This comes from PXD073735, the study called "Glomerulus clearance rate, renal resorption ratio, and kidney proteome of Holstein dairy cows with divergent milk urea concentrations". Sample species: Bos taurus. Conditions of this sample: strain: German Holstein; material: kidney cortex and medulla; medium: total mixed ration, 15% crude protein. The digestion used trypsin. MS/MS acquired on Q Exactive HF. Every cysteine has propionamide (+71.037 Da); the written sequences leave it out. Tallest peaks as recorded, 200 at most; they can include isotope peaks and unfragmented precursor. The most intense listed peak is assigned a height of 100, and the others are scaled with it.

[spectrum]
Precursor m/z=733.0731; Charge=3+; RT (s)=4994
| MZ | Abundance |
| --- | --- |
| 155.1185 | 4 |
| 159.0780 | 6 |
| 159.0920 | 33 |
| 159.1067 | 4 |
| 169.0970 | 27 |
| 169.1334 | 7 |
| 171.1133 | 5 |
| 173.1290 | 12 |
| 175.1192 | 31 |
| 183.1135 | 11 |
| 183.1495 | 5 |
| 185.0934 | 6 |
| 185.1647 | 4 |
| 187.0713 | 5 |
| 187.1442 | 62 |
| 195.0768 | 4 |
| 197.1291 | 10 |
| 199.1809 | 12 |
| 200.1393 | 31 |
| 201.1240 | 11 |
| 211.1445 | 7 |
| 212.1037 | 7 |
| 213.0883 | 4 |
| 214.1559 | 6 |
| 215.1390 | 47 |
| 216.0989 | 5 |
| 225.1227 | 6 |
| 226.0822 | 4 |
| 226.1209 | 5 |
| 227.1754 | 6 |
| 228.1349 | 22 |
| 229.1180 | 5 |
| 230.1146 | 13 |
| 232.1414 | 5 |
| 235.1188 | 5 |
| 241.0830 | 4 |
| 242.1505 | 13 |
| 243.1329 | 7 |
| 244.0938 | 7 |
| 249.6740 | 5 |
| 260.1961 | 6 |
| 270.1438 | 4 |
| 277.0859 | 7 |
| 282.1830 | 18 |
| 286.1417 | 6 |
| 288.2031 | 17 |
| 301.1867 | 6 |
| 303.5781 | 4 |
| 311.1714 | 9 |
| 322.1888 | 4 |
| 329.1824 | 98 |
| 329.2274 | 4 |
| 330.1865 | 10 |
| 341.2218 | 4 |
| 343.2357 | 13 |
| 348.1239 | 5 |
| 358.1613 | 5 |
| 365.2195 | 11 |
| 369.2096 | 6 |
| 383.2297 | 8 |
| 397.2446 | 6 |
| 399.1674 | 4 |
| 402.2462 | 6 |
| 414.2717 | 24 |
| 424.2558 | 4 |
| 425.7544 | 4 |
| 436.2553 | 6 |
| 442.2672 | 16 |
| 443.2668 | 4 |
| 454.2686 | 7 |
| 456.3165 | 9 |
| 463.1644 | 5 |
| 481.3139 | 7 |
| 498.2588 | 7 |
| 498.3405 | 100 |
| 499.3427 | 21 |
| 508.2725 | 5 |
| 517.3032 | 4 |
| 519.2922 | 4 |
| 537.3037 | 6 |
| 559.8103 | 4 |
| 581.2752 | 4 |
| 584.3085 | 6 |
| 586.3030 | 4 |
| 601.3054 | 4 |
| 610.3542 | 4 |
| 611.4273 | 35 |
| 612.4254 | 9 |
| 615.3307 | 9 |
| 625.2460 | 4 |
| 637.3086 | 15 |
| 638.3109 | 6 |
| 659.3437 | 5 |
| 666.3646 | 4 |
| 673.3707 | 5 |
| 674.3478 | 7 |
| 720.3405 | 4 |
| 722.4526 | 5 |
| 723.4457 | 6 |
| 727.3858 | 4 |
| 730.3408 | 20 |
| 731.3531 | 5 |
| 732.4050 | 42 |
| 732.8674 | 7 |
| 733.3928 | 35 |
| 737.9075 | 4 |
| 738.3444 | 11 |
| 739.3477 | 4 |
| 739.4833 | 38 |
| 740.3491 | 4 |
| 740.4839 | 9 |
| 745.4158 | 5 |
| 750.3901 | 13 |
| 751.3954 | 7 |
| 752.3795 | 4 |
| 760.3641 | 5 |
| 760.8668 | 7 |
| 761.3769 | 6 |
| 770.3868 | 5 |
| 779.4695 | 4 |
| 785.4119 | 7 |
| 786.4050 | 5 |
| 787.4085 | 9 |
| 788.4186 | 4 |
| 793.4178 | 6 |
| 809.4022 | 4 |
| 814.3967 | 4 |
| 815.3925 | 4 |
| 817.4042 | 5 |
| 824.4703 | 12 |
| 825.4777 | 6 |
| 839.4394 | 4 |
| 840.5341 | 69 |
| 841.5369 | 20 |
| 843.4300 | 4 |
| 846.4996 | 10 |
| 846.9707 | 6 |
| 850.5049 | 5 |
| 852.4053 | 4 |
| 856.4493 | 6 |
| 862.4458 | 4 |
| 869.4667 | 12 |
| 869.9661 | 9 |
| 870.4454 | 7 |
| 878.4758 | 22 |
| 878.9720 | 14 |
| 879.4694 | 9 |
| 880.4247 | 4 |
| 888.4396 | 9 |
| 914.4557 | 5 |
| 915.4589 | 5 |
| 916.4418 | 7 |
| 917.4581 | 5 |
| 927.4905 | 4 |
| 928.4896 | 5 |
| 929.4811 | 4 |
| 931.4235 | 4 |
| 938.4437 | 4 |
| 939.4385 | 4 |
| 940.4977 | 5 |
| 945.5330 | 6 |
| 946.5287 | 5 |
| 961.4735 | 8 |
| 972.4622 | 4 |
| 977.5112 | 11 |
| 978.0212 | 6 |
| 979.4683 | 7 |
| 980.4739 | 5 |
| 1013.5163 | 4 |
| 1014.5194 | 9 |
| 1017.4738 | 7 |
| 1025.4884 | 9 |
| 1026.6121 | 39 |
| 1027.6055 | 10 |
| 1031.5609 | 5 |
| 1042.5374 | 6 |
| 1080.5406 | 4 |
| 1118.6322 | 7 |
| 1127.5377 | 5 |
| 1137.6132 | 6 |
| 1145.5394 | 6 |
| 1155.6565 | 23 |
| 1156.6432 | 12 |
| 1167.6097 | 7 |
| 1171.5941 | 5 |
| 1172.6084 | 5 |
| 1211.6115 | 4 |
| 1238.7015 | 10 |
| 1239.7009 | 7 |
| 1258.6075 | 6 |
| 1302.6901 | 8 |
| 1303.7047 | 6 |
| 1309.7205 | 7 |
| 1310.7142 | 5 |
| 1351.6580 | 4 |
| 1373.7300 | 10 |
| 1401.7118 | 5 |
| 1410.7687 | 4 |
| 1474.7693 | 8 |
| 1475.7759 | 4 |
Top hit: TLNIPALTAM[+15.9949]EWTQLPLLR
Estimated confidence: 99%
Mods: oxidation on M10 | Precursor error: -0.1 ppm | Share of listed intensity explained: 54% | Bond coverage: 15 of 18 | Protein's organism: Bos taurus | Order not shown by the fragments: T1-L2, P5-A6, P16-L17
Peaks accounted for: y1 175.1192 | y2 288.2031 | y4 498.3405 | y4++ 249.6740 | y5 611.4273 | y6 739.4833 | y7 840.5341 | y8 1026.6121 | y9 1155.6565 | y10 1302.6901 | y11 1373.7300 | y12 1474.7693 | y15++ 878.4758 | b2 215.1390 | b3 329.1824 | b4 442.2672 | b6 610.3542 | b7 723.4457 | b11 1171.5941 | y4-NH3 481.3139 | y6-NH3 722.4526 | y11-CH4SO 1309.7205 | y12-CH4SO 1410.7687 | y15-H2O++ 869.4667 | b2-H2O 197.1291 | b3-H2O 311.1714 | b4-H2O 424.2558 | a2 187.1442 | a3 301.1867 | a4 414.2717 | int(PA) 169.0970 | int(IP-CO) 183.1495 | int(LL-CO) 199.1809 | int(LN-CO) 200.1393 | int(IP) 211.1445 | int(TQ-H2O) 212.1037 | int(LL) 227.1754 | int(LN) 228.1349 | int(TQ) 230.1146 | int(M[+15.9949]E) 277.0859 | int(IPA) 282.1830 | int(AM[+15.9949]E) 348.1239 | int(PALT) 383.2297 | int(PALTA) 454.2686 | int(M[+15.9949]EW) 463.1644 | int(PALTAM[+15.9949]) 601.3054 | imm W 159.0920 | b3 isotope 330.1865 | b4 isotope 443.2668 | y4 isotope 499.3427 | y5 isotope 612.4254 | y6 isotope 740.4839 | y7 isotope 841.5369 | y15-H2O++ isotope 869.9661 | y15++ isotope 878.9720 | y15++ 2nd isotope 879.4694 | y10 isotope 1303.7047 | y11-CH4SO isotope 1310.7142 | y12 isotope 1475.7759
Probable second peptide in the scan: QIVEILTAYASAVGIGTTQVQQQEGLGR (4+, m/z 733.40): y2 232.1414 | b2 242.1505 | b3 341.2218 | y4 402.2462 | y6 659.3437 | y7 787.4085 | y13 1401.7118